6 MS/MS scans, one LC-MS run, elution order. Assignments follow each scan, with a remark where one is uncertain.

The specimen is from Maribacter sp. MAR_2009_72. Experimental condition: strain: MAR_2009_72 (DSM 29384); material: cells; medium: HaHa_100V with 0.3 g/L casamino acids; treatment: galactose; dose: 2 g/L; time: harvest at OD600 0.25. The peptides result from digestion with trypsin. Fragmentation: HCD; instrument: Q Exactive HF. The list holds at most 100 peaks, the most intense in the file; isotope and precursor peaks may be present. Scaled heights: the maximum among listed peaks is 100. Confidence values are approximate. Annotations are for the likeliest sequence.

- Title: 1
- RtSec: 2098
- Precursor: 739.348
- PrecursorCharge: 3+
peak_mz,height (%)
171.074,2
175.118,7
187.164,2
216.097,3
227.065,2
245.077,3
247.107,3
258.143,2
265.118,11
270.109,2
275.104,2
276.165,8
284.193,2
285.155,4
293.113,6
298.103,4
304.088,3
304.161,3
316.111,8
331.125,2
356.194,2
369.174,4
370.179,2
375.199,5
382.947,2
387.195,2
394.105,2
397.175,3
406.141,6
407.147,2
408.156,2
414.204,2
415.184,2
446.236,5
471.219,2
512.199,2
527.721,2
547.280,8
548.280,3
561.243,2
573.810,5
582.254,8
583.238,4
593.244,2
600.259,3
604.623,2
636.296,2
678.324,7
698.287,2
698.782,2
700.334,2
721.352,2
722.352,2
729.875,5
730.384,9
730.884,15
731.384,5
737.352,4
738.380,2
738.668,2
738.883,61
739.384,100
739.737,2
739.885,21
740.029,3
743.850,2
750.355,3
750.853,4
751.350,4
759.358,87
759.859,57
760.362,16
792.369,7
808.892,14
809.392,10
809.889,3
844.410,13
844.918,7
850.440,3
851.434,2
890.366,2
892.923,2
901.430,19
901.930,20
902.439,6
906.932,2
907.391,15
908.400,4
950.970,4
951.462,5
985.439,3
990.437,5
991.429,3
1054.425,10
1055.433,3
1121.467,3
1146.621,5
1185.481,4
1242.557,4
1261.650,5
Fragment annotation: 759.36 -> y15++; 759.86 -> y15++ isotope; 901.93 -> y18++ isotope; 901.43 -> y18++; 760.36 -> y15++ 2nd isotope; 808.89 -> y16++; 844.41 -> y17++; 809.39 -> y16++ isotope; 582.25 -> b6-H2O; 276.17 -> y2; 316.11 -> b3; 844.92 -> y17++ isotope; 175.12 -> y1; 902.44 -> y18++ 2nd isotope; 285.16 -> int AVN; 751.35 -> y15-NH3++ isotope; 950.97 -> y19++; 298.10 -> b3-H2O; 583.24 -> b6-NH3; 750.85 -> y15-NH3++; 245.08 -> b2; 750.36 -> y15-H2O++; 216.10 -> int TGG; 809.89 -> y16++ 2nd isotope; 600.26 -> b6; 397.18 -> b4-H2O; 356.19 -> int AVNA; 892.92 -> y18-NH3++; 512.20 -> b5-NH3; 415.18 -> b4; 227.07 -> b2-H2O; 387.20 -> y3-H2O
Call: EDAVNAVPSMGTPTGGNRGETR
Probability correct: 90%
Other contenders: none close
Formula: C88H146N30O35S; Monoisotopic mass: 2215.0288 Da; Matched intensity: 44%; Neutral mass: 2215.022 Da

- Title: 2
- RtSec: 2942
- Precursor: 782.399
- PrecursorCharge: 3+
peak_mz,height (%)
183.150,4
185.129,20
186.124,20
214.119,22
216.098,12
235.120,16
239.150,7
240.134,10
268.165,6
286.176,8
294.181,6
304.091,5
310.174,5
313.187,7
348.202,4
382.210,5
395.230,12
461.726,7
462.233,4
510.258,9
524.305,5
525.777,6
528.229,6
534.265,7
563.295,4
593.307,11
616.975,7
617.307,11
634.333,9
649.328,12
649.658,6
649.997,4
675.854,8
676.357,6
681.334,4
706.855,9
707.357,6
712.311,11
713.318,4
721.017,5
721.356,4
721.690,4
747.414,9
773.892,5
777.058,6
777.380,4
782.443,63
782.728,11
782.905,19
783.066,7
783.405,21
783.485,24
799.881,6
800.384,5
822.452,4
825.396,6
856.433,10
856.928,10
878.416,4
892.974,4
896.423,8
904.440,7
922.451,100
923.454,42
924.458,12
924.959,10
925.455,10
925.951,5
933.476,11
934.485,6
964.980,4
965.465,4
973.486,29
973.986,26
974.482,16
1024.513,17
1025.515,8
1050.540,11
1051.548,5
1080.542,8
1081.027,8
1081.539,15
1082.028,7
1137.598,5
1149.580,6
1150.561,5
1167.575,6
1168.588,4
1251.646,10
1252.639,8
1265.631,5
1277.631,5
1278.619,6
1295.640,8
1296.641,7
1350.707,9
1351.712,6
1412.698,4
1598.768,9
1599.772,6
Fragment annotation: 922.45 -> y8; 923.45 -> y8 isotope; 973.49 -> y17++; 973.99 -> y17++ isotope; 185.13 -> b2; 235.12 -> int PH; 974.48 -> y17++ 2nd isotope; 216.10 -> int TN; 924.46 -> y8 2nd isotope; 395.23 -> y3; 1050.54 -> y9; 712.31 -> y6; 933.48 -> b9; 617.31 -> b6-NH3; 856.43 -> y15++; 925.46 -> y8 3rd isotope; 856.93 -> y15++ isotope; 510.26 -> y4; 1598.77 -> y14; 706.86 -> y12++; 747.41 -> b7; 634.33 -> b6; 1080.54 -> b10; 1295.64 -> b12; 286.18 -> b3; 1081.03 -> y19++; 1296.64 -> b12 isotope; 904.44 -> y8-H2O; 534.27 -> int PHIAD; 461.73 -> y8++; 528.23 -> int PLSDD; 825.40 -> y7; 294.18 -> y2; 1599.77 -> y14 isotope; 934.49 -> b9 isotope; 1278.62 -> b12-NH3; 799.88 -> y14++; 1149.58 -> b11-H2O; 707.36 -> y12++ isotope; 1167.58 -> b11; 268.17 -> b3-H2O; 525.78 -> y9++; 1277.63 -> b12-H2O; 1051.55 -> y9 isotope; 382.21 -> b4-H2O; 800.38 -> y14++ isotope; 1265.63 -> y11; 1150.56 -> b11-NH3; 964.98 -> y17-NH3++; 681.33 -> int PHIADF; 1412.70 -> y12; 1168.59 -> b11 isotope; 348.20 -> int PHI; 713.32 -> y6 isotope
Call: AITNPHIADFSQKPLSDDTFK
Probability correct: 99%
Other contenders: none close
Formula: C105H161N27O34; Monoisotopic mass: 2344.1699 Da; Matched intensity: 57%; Neutral mass: 2344.175 Da

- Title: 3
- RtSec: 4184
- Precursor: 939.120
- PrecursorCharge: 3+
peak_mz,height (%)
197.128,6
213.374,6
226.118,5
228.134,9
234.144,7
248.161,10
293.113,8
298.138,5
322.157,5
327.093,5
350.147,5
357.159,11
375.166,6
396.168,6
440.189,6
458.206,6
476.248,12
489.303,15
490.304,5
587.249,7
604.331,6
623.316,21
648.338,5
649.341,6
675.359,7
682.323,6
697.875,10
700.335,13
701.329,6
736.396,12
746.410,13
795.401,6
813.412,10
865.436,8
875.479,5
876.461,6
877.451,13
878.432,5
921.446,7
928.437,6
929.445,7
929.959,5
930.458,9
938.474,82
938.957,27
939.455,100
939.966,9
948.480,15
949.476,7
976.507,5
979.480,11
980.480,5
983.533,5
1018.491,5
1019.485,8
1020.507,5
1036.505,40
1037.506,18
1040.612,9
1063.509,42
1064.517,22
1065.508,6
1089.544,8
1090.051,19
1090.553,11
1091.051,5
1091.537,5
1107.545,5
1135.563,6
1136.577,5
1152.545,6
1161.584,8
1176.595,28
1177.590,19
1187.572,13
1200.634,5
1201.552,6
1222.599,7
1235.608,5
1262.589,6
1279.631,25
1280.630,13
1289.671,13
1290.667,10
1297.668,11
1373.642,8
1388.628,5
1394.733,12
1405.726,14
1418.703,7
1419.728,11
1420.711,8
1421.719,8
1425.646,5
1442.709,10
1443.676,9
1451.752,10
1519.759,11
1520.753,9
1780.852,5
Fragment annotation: 1036.51 -> y9; 1279.63 -> y12; 623.32 -> y5; 1037.51 -> y9 isotope; 1187.57 -> b9; 1280.63 -> y12 isotope; 736.40 -> y6; 476.25 -> y4; 979.48 -> y8; 1442.71 -> y13; 865.44 -> y7; 1019.49 -> y9-NH3; 1373.64 -> b10; 1222.60 -> y11; 234.14 -> y2; 795.40 -> b6; 1135.56 -> y10; 1262.59 -> y21++; 980.48 -> y8 isotope; 1425.65 -> y13-NH3; 648.34 -> b5; 1136.58 -> y10 isotope; 1018.49 -> y9-H2O
Call: YKNIEFQTYWYGSVGNEIFNQSK
Probability correct: 50%
Other contenders: YKNLEFQTYWYGSVGNEIFNQSK - 50%
These differ only by I and L, which have the same mass.
Neutral mass: 2814.338 Da

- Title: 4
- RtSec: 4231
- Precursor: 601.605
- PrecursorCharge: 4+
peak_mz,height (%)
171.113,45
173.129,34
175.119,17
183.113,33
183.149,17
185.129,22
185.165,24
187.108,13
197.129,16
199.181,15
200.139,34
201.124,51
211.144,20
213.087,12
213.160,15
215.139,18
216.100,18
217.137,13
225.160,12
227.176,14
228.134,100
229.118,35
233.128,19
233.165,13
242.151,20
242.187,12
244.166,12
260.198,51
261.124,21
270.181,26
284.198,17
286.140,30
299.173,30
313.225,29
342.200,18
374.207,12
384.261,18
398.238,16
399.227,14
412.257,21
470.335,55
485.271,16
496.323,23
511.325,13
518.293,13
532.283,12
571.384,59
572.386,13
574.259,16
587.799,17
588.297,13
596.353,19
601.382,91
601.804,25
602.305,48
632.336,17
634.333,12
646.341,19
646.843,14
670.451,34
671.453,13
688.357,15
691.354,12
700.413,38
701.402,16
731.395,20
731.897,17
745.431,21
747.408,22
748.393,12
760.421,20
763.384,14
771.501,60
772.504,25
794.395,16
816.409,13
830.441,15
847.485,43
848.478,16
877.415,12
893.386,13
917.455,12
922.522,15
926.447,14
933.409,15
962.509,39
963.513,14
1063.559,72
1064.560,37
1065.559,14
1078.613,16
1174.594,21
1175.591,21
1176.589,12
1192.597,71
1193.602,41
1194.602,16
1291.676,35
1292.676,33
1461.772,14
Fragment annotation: 228.13 -> b2; 771.50 -> y7; 571.38 -> y5; 470.34 -> y4; 260.20 -> y2; 200.14 -> a2; 670.45 -> y6; 772.50 -> y7 isotope; 745.43 -> b6; 760.42 -> b13++; 632.34 -> b5; 485.27 -> b4; 399.23 -> int TVTP; 671.45 -> y6 isotope; 572.39 -> y5 isotope; 242.19 -> y2-H2O; 374.21 -> int PYL
Call: NLKEFLSKPYLEGLTVTPIIK
Probability correct: 99%
Other contenders: none close
Formula: C114H187N25O31; Monoisotopic mass: 2402.3825 Da; Matched intensity: 23%; Neutral mass: 2402.391 Da
Probably co-isolated: VGAIGLVETDFGFHVIK/3 at m/z 601.33, with 398.24 -> b5; 496.32 -> y4; 511.33 -> b6; 700.41 -> y6; 847.49 -> y7; 962.51 -> y8; 1063.56 -> y9; 1192.60 -> y10; 1291.68 -> y11; 1461.77 -> y13

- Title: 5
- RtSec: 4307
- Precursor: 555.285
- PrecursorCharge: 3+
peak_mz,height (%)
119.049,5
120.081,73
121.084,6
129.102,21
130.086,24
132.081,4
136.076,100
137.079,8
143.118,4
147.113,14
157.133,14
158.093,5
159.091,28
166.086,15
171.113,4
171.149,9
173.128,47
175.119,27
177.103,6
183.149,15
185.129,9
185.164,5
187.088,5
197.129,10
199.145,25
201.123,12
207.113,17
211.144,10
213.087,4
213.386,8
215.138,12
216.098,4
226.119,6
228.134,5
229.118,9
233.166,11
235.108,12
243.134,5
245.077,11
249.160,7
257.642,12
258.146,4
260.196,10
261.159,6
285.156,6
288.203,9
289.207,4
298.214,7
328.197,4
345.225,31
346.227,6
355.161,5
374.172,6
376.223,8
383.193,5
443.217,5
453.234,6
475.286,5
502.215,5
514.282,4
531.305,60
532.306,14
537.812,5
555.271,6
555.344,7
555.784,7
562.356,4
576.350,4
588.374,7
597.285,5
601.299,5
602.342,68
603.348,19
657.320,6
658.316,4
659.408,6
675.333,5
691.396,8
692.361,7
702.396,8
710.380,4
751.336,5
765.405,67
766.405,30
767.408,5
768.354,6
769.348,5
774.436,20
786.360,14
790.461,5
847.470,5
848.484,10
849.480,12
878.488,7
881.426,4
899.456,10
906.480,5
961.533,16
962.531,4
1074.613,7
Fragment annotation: 136.08 -> imm. Y; 602.34 -> y5; 765.41 -> y6; 531.31 -> y4; 345.23 -> y3; 766.41 -> y6 isotope; 159.09 -> imm. W; 175.12 -> y1; 129.10 -> a2; 603.35 -> y5 isotope; 207.11 -> int YA-CO; 532.31 -> y4 isotope; 786.36 -> b8; 235.11 -> int YA; 257.64 -> y4-NH3++; 215.14 -> int EL-CO; 201.12 -> int LD-CO; 245.08 -> int DE; 899.46 -> b9; 288.20 -> y2; 229.12 -> int LD; 137.08 -> imm. Y isotope; 878.49 -> y7; 768.35 -> b8-H2O; 657.32 -> b7; 346.23 -> y3 isotope; 285.16 -> b3; 767.41 -> y6 2nd isotope; 158.09 -> y1-NH3; 355.16 -> b4-NH3; 243.13 -> int EL; 171.11 -> int GL; 289.21 -> y2 isotope; 514.28 -> y4-NH3; 143.12 -> int GL-CO; 258.15 -> int SGL; 216.10 -> int QS; 328.20 -> y3-NH3
Call: VGQSGLDELYAWGIR
Probability correct: 99%
Other contenders: none close
Formula: C75H114N20O23; Monoisotopic mass: 1662.8366 Da; Matched intensity: 53%; Neutral mass: 1662.833 Da

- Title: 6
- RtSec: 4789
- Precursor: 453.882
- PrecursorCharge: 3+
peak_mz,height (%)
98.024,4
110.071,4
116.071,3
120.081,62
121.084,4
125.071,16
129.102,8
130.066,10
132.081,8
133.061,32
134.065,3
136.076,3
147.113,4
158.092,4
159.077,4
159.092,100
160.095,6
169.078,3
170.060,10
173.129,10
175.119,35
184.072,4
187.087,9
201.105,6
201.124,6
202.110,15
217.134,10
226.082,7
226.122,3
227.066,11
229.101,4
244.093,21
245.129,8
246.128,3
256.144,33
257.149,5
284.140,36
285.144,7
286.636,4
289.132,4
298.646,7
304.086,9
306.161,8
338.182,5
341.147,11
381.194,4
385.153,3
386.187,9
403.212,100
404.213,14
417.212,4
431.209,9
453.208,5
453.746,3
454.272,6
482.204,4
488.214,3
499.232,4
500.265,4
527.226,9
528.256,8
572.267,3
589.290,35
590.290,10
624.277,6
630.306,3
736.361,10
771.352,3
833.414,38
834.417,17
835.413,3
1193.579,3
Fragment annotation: 159.09 -> imm. W; 403.21 -> y3; 120.08 -> imm. F; 833.41 -> y6; 284.14 -> int PW; 589.29 -> y4; 175.12 -> y1; 256.14 -> int PW-CO; 244.09 -> b2; 834.42 -> y6 isotope; 202.11 -> y3++; 404.21 -> y3 isotope; 341.15 -> b3; 227.07 -> b2-NH3; 217.13 -> int PF-CO; 736.36 -> y5; 590.29 -> y4 isotope; 431.21 -> int WPF; 527.23 -> b4; 386.19 -> y3-NH3; 306.16 -> y2; 245.13 -> int PF; 226.08 -> b2-H2O; 285.14 -> int PW isotope; 160.10 -> imm. W isotope; 201.11 -> int PM-CO; 624.28 -> b5; 257.15 -> int PW-CO isotope; 499.23 -> a4; 381.19 -> int PWP; 158.09 -> y1-NH3; 121.08 -> imm. F isotope; 289.13 -> y2-NH3; 417.21 -> y6++; 286.64 -> y4-NH3++; 229.10 -> int PM; 771.35 -> b6; 835.41 -> y6 2nd isotope; 572.27 -> y4-NH3
Call: DQPWPFWPMR
Probability correct: 99%
Other contenders: none close
Formula: C66H86N16O14S; Monoisotopic mass: 1358.6230 Da; Matched intensity: 77%; Neutral mass: 1358.624 Da